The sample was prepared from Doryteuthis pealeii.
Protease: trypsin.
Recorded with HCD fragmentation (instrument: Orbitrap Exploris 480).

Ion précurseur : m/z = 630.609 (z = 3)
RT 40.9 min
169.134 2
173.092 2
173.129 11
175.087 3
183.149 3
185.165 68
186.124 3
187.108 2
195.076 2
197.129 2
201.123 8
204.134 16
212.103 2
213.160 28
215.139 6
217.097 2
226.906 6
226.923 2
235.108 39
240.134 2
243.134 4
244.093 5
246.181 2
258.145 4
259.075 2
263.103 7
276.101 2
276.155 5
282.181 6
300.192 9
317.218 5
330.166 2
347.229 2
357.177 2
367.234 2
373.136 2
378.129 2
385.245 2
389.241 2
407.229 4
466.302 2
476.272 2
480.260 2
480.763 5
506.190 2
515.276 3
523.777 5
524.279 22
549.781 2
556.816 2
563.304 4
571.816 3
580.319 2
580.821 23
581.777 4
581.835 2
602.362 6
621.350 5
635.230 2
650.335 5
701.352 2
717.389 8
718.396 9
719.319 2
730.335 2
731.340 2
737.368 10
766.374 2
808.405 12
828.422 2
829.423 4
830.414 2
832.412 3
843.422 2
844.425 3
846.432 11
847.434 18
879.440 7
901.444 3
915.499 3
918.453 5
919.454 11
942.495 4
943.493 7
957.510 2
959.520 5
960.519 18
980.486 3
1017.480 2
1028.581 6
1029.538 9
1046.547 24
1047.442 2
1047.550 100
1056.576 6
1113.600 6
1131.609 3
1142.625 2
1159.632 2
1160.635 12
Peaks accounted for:
ion	m/z
y2	276.155
y3	389.241
y4	476.272
y5	563.304
y6	650.335
y7	737.368
y8	808.405
y9	879.440
y10	980.486
b2	263.103
b3	378.129
b4	506.190
b5	635.230
y2-H2O	258.145
a2	235.108
Putative peptide: DFDQEM[Oxidation]QTAASSSSLEK
How sure: strong, 90%
Mods: oxidation on M6
Intensity explained: 15%
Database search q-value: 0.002